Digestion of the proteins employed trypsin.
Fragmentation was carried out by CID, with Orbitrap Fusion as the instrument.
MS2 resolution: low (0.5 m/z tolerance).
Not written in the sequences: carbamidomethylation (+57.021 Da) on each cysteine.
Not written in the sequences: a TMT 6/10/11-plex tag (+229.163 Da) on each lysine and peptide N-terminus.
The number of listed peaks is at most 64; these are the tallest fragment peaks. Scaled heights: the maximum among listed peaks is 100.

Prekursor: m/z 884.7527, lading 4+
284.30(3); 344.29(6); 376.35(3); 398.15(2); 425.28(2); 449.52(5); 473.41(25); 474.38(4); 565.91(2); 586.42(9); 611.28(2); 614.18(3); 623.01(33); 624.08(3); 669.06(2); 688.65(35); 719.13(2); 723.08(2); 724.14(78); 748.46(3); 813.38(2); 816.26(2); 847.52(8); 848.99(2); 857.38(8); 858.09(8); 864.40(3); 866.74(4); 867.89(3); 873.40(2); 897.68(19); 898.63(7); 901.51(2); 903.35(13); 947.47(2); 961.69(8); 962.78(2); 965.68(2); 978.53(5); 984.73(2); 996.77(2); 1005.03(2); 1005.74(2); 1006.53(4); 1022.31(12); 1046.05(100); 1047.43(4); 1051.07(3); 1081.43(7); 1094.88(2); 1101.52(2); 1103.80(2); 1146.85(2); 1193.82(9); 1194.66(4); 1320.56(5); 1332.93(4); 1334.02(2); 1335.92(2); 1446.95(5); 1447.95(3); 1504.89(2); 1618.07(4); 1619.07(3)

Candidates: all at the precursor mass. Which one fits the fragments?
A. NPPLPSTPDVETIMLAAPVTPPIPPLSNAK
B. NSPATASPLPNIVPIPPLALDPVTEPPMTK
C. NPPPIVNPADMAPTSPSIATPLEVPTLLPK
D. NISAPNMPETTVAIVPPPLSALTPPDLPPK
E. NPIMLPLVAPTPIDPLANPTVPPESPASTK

Selected: C, NPPPIVNPADMAPTSPSIATPLEVPTLLPK. Matching b and y ions: 6 for A, 5 for B, 17 for C, 3 for D and 5 for E.

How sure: 0.99
Annotated peaks: b1 (344.29), y1 (376.35), y6++ (449.52), y2 (473.41), y2 isotope (474.38), y3 (586.42), b10++ (623.01), b11++ (688.65), b12++ (724.14), b5 (748.46), b6 (847.52), b15++ (866.74), y6 (897.68), y6 isotope (898.63), y15++ (903.35), b7 (961.69), b7 isotope (962.78), y7 (996.77), y18++ (1046.05), y19++ (1081.43), y20++ (1146.85), b24++ (1320.56), y10 (1335.92), b12 (1446.95), b12 isotope (1447.95)